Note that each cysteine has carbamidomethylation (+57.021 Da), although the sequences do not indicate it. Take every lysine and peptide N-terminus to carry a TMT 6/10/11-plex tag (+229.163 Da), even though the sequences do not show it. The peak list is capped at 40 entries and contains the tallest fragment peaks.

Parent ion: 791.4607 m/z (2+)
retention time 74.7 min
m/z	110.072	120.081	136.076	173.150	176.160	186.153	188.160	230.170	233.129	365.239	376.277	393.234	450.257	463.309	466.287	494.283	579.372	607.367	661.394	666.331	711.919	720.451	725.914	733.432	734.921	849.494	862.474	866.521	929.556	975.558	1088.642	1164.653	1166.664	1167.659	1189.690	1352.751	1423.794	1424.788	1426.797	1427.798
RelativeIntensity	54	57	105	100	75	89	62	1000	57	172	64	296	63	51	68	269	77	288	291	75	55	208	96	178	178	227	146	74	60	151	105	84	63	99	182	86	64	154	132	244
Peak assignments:
| m/z | ion |
|---|---|
| 733.432 | y4 |
| 862.474 | y5 |
| 975.558 | y6 |
| 1088.642 | y7 |
| 1189.690 | y8 |
| 393.234 | b1 |
| 494.283 | b2 |
| 607.367 | b3 |
| 720.451 | b4 |
| 849.494 | b5 |
| 661.394 | b7(2+) |
| 725.914 | b8(2+) |
| 365.239 | a1 |
| 466.287 | a2 |
| 579.372 | a3 |
| 136.076 | imm(Y) |
| 230.170 | whole tag |
Possible peptides: {"YTLLEKDEL": "secure, 99%"}
Elemental formula: C67[13C]8H122N12[15N]2O22
Error: +0.1 ppm
Cleavages seen: 7 of 8
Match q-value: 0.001

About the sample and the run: Taxonomy: Drosophila melanogaster. Experimental condition: extract: iPOND streptavidin pull-down of EdU-labelled nascent chromatin; multiplexed conditions: EdU pulse and thymidine chase replicates. The peptides come from proteins digested with trypsin. Which fragmentation method? HCD.